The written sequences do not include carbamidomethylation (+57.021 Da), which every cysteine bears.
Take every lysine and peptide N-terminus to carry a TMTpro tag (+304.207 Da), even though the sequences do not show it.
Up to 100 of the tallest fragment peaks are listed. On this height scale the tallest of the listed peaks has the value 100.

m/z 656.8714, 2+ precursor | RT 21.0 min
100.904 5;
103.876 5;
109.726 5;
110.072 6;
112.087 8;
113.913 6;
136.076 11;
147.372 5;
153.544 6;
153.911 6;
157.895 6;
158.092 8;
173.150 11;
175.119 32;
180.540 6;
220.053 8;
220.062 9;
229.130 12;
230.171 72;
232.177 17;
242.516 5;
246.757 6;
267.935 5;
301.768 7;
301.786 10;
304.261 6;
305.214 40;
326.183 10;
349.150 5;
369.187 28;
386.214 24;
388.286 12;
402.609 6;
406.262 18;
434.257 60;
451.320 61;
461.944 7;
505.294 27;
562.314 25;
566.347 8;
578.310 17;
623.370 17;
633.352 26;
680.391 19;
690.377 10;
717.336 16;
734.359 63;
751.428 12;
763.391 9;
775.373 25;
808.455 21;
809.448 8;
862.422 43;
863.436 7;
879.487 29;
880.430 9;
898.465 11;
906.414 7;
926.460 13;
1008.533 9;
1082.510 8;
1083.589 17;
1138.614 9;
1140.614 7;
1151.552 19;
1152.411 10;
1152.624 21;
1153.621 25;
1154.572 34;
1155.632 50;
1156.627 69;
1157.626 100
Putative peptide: EAGAGGDK (firm, 99%)
PTMs: only the fixed ones
Molecular formula: C43[13C]14H95N11[15N]4O19
Calculated monoisotopic mass: 1311.7280 Da
Precursor mass error: +0.2 ppm
Explained intensity: 31%
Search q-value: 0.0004
Annotated peaks:
- 451.320: y1
- 566.347: y2
- 623.370: y3
- 680.391: y4
- 751.428: y5
- 808.455: y6
- 879.487: y7
- 434.257: b1
- 505.294: b2
- 562.314: b3
- 633.352: b4
- 690.377: b5
- 862.422: b7
- 406.262: a1
- 305.214: whole tag

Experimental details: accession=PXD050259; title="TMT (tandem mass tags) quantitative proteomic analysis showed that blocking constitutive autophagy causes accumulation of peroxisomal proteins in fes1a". The specimen is from Arabidopsis thaliana. Conditions of this sample: material: seedlings; medium: MS solid medium. The sample was digested using trypsin. Fragment spectra were generated by HCD and measured on Q Exactive HF.